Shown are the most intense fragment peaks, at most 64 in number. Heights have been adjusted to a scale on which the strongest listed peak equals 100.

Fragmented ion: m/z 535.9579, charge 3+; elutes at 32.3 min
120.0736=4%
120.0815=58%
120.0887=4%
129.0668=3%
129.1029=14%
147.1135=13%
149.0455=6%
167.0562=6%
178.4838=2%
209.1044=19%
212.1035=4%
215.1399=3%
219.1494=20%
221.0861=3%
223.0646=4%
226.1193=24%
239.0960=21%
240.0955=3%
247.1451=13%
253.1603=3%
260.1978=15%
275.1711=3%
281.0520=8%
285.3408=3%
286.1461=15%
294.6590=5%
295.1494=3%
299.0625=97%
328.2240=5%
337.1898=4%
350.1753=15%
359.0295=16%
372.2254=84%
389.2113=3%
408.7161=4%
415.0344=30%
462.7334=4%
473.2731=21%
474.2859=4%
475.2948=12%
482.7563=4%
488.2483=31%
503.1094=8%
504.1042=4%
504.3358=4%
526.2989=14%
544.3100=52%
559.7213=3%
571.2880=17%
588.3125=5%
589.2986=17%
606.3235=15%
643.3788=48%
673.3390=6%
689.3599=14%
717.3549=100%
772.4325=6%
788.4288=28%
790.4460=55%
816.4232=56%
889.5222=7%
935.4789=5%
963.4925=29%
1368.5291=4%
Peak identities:
ion	m/z
y1	147.1135
y2	275.1711
y3	372.2254
y4	473.2731
y5	544.3100
y6	643.3788
y7	790.4460
y8	889.5222
b4	488.2483
b5	589.2986
b5 2+	295.1494
b6	717.3549
b7	816.4232
b7 2+	408.7161
b8	963.4925
y1-H2O	129.1029
y5-H2O	526.2989
y7-H2O	772.4325
b5-H2O	571.2880
b5-H2O 2+	286.1461
b6-H2O 2+	350.1753
a6	689.3599
a7	788.4288
internal-VF-CO	219.1494
internal-PQ	226.1193
internal-VF	247.1451
imm(F)	120.0815
Interpretation: RTTETQVFVATPQK
Confidence: 99%
Could also be: none
Calculated monoisotopic mass: 1604.8522 Da
Precursor error: -0.2 ppm
Intensity explained: 69%
Bond coverage: 10 of 13
Order not fixed by the main ion series: R1-E4

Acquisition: The sample was prepared from Homo sapiens. Ions fragmented via HCD.